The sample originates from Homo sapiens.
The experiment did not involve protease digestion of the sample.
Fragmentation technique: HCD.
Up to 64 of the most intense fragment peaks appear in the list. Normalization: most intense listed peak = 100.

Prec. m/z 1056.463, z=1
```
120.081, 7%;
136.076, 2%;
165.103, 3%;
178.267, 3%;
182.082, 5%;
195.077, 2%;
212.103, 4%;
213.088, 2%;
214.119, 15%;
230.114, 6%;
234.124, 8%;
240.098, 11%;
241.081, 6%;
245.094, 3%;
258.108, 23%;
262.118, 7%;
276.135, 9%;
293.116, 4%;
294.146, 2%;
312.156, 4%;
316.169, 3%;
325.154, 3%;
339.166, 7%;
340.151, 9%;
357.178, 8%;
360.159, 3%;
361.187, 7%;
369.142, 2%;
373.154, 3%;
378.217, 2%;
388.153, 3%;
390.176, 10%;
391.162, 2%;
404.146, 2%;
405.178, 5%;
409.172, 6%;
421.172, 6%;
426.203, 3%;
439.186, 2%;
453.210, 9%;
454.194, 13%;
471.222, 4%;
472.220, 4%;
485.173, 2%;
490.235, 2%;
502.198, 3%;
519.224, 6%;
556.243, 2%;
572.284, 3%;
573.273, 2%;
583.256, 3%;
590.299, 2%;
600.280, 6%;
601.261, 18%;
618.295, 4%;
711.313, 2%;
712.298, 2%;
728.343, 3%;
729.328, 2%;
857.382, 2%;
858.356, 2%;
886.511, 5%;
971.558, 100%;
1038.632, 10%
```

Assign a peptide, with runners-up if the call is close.
QEVNFQEY
Confidence: 99%

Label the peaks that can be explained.
182.082 -> y1 | 439.186 -> y3 | 258.108 -> b2 | 357.178 -> b3 | 471.222 -> b4 | 618.295 -> b5 | 293.116 -> y2-H2O | 421.172 -> y3-H2O | 453.210 -> b4-H2O | 454.194 -> b4-NH3 | 600.280 -> b5-H2O | 601.261 -> b5-NH3 | 728.343 -> b6-H2O | 729.328 -> b6-NH3 | 857.382 -> b7-H2O | 858.356 -> b7-NH3 | 230.114 -> a2 | 590.299 -> a5 | 361.187 -> internal VNF | 390.176 -> internal NFQ | 405.178 -> internal FQE | 490.235 -> internal EVNF | 519.224 -> internal NFQE | 120.081 -> immonium F | 136.076 -> immonium Y